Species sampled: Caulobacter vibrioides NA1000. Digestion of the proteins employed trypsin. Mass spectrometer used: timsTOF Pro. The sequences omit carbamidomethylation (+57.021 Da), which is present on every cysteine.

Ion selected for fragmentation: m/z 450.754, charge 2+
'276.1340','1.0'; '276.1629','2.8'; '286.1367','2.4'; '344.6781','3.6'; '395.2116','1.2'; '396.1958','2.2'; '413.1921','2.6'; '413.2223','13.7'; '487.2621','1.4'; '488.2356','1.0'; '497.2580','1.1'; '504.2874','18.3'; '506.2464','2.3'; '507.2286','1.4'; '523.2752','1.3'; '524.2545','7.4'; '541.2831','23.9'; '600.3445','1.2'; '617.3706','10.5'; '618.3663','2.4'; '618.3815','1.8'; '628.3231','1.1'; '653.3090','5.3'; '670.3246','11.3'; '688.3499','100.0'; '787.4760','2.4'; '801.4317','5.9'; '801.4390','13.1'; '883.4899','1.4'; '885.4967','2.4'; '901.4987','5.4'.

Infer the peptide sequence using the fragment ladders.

Charge 2+ and m/z 450.754 put the neutral mass of the precursor at 899.493 Da.

With water plus a proton (19.018) as the starting point, the y ladder from the C-terminus reads:
y2 276.1629: +257.1451 = possibly E + K, or R + T (order not shown)
y3 413.2223: +137.0594 = H
y4 541.2831: +128.0608 = Q
y5 688.3499: +147.0668 = F
y6 801.4390: +113.0891 = L/I
Remainder from the last y ion to MH+: 99.06 = V

From these steps alone: VLFQH{257.1451}. I and L are not distinguished.

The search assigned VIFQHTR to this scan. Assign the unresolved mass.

- TR: calculated 257.149, observed 257.1451
Whole peptide: calculated 899.498 Da, measured 899.493.

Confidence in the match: very strong
Marked peaks:
ion	m/z
y2	276.1629
y3	413.2223
y4	541.2831
y5	688.3499
y5++	344.6781
y6	801.4390
y3-H2O	395.2116
y3-NH3	396.1958
y4-H2O	523.2752
y4-NH3	524.2545
internal FQ	276.1340
internal FQH	413.1921